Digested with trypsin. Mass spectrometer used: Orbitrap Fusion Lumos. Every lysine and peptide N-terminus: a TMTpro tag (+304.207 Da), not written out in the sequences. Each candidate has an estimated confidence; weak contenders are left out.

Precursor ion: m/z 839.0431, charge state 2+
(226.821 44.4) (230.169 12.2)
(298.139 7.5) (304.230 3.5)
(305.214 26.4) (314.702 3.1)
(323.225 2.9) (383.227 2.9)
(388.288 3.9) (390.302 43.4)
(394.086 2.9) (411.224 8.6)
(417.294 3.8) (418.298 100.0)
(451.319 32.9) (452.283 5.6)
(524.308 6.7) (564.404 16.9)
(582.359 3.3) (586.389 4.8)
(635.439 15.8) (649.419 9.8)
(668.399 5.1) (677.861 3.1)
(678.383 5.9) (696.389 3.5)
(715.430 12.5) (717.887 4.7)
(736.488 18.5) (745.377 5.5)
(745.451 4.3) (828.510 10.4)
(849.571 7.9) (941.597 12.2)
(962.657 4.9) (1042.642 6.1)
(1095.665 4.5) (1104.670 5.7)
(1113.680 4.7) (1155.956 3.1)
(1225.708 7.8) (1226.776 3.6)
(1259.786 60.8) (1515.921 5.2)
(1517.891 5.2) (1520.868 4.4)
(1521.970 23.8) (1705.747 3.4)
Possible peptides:
1. IPAELLTALK [99%]
Modified residues: only the fixed ones; Formula: C66[13C]14H139N13[15N]4O20; Calculated monoisotopic mass: 1676.0733 Da; Precursor mass error: -1.0 ppm; Intensity explained: 68%; Backbone bonds with an ion: 8 of 9; Residues the ladder does not order: P2-A3
Annotation:
| m/z | ion |
|---|---|
| 451.319 | y1 |
| 564.404 | y2 |
| 635.439 | y3 |
| 736.488 | y4 |
| 849.571 | y5 |
| 962.657 | y6 |
| 1259.786 | y9 |
| 418.298 | b1 |
| 586.389 | b3 |
| 715.430 | b4 |
| 828.510 | b5 |
| 941.597 | b6 |
| 1042.642 | b7 |
| 1113.680 | b8 |
| 1226.776 | b9 |
| 1095.665 | b8-H2O |
| 390.302 | a1 |
| 298.139 | int. PAE |
| 411.224 | int. PAEL |
| 524.308 | int. PAELL |
| 305.214 | intact tag |